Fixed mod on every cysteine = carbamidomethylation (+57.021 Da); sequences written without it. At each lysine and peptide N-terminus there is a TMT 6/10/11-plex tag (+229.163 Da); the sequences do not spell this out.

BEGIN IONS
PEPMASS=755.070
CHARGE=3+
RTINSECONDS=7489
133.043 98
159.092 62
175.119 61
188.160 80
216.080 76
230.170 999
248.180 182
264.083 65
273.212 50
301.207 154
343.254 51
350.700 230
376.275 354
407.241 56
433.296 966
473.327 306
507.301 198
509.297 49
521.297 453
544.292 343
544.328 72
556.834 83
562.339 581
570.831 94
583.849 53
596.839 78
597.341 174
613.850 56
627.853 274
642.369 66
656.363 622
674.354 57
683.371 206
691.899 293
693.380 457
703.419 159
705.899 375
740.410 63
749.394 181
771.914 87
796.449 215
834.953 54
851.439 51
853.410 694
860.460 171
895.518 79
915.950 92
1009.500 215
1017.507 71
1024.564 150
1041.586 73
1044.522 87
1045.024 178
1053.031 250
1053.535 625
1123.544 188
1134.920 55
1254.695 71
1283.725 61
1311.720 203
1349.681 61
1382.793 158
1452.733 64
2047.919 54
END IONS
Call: AQDRIVEVNGVCMEGK
Reliability: almost certain
Modifications: only the fixed ones; Formula: C89[13C]8H165N25[15N]2O30S2; Calculated mass: 2262.1866 Da; From protein: Na(+)/H(+) exchange regulatory cofactor NHE-RF1 (NHERF1, O14745); Precursor neutral mass: 2262.188 Da; Order not fixed by the main ion series: Q2-D3, V6-E7
Ions assigned:
230.170 → whole tag
433.296 → y2
853.410 → y5
656.363 → b10²⁺
562.339 → y3
693.380 → y4
521.297 → b7²⁺
705.899 → b11²⁺
376.275 → y1
544.292 → b3
627.853 → b9²⁺
350.700 → b4²⁺
796.449 → b5-NH3
1009.500 → y7
683.371 → b4-NH3
1311.720 → b10
1123.544 → y8
749.394 → precursor-NH3³⁺
860.460 → y13²⁺
301.207 → b1
1024.564 → b7-NH3
133.043 → immonium C(cam)
570.831 → b8²⁺
915.950 → b14²⁺
895.518 → b6-NH3
1041.586 → b7
544.328 → y3-H2O
1254.695 → b9
1283.725 → a10
407.241 → b5²⁺
851.439 → b13²⁺
273.212 → a1

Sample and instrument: Sample: Homo sapiens. Conditions of this sample: material: lung tissue; clinical group: never-smoker lung adenocarcinoma without EGFR or ALK alteration; extract: tryptic peptides, high-pH reversed-phase fraction, global proteome; fraction: 7. Digestion enzyme: trypsin. How were the spectra acquired? On Q Exactive, using HCD.